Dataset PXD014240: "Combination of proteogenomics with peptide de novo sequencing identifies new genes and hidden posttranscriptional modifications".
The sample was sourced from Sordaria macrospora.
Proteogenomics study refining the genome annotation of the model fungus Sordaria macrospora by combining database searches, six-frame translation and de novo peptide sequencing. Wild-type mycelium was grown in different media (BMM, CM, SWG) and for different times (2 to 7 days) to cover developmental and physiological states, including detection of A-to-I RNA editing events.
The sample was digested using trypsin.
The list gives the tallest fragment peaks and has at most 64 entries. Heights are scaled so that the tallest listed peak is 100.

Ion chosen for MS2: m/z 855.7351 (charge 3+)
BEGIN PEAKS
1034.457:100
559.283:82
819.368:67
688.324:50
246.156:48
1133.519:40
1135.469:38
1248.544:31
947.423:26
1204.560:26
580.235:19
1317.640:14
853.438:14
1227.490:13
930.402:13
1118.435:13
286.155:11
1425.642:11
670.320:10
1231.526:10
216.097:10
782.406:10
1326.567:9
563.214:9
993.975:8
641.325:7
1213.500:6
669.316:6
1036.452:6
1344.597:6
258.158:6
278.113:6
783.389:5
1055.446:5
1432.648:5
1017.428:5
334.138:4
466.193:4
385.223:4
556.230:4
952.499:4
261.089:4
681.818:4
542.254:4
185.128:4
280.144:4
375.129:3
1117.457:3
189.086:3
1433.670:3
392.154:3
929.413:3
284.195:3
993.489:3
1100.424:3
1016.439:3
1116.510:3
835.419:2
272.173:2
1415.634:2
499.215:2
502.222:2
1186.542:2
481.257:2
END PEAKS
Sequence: STYNNPDGTQGLLAVSQMEPTDAR
Match confidence: 99%
Monoisotopic mass: 2564.1813 Da
Explained intensity: 81%
Backbone bonds with an ion: 13 of 23
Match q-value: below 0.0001
Taxon: Sordaria macrospora
Stretches of unproven order: S1-T2, Y3-N4, P6-G11, P20-D22, A23-R24
Identified fragments: int(LA) = 185.128 | b2 = 189.086 | int(SQ) = 216.097 | y2 = 246.156 | int(ME) = 261.089 | int(YN) = 278.113 | y5^2 = 280.144 | int(GLL) = 284.195 | b3-H2O = 334.138 | int(YNN) = 392.154 | b4 = 466.193 | int(PDGTQ) = 499.215 | y5-NH3 = 542.254 | y5 = 559.283 | b5-NH3 = 563.214 | b5 = 580.235 | y6-H2O = 670.320 | y6 = 688.324 | y7 = 819.368 | y8-H2O = 929.413 | y8-NH3 = 930.402 | y8 = 947.423 | y19^2 = 993.489 | y9-H2O = 1016.439 | y9-NH3 = 1017.428 | y9 = 1034.457 | y10-NH3 = 1116.510 | b11-H2O = 1117.457 | b11-NH3 = 1118.435 | y10 = 1133.519 | b11 = 1135.469 | y11-H2O = 1186.542 | y11 = 1204.560 | b12-NH3 = 1231.526 | b12 = 1248.544 | y12 = 1317.640 | b13-NH3 = 1344.597 | b14-NH3 = 1415.634
Probably co-isolated: WVVVGDWNYGEGSSR (2+), giving b2 = 286.155 | b3 = 385.223 | y9 = 1055.446 | y12 = 1326.567 | y13 = 1425.642